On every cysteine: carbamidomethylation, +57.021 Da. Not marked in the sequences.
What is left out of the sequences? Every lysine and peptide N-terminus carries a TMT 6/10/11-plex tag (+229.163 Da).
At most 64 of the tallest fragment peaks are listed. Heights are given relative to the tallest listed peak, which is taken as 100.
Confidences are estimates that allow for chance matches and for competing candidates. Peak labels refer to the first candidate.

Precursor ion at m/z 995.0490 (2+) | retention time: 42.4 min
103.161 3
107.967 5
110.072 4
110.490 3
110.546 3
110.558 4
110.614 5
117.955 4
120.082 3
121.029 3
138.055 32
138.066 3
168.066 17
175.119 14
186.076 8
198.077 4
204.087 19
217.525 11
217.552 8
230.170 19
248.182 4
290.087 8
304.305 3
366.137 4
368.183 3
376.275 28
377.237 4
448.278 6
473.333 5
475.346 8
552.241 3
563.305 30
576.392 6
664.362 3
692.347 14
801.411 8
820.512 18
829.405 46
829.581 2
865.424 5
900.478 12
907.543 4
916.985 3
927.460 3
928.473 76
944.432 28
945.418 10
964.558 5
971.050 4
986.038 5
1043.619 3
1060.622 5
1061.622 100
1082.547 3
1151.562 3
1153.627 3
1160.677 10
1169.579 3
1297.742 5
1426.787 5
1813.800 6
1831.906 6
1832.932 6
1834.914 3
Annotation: imm(H) = 110.072, imm(F) = 120.082, cleaved tag = 230.170, y1 = 376.275, b1 = 377.237, b2 = 448.278, y2 = 475.346, b3 = 563.305, y3 = 576.392, b4 = 692.347, a5 = 801.411, y5 = 820.512, b5 = 829.405, a6 = 900.478, y6 = 907.543, b6 = 928.473, y7 = 964.558, precursor-H2O^2+ = 986.038, y8-H2O = 1043.619, y8 = 1061.622, b8 = 1082.547, b9-H2O = 1151.562, y9 = 1160.677, b9 = 1169.579, y10 = 1297.742, y11 = 1426.787
Putative IDs: {"FADEHVPGSPFTVK": "confident, 99%"}
Modifications: only the fixed ones
Molecular formula: C87[13C]8H143N19[15N]2O25
Theoretical neutral mass: 1988.0773 Da
Matched intensity: 62%
Cleavages seen: 12 of 13
Species: Rattus norvegicus
Measured neutral mass: 1988.083 Da

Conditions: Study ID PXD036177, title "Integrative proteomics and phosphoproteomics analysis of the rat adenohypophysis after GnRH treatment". Material from Rattus norvegicus was analysed. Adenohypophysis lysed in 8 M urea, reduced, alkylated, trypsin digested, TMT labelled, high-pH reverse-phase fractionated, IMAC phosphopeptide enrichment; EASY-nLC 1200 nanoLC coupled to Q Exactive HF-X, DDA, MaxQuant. Conditions of this sample: material: adenohypophysis; multiplexed conditions: negative control and GnRH (gonadorelin) treated. The proteins underwent trypsin digestion. Ions fragmented via HCD.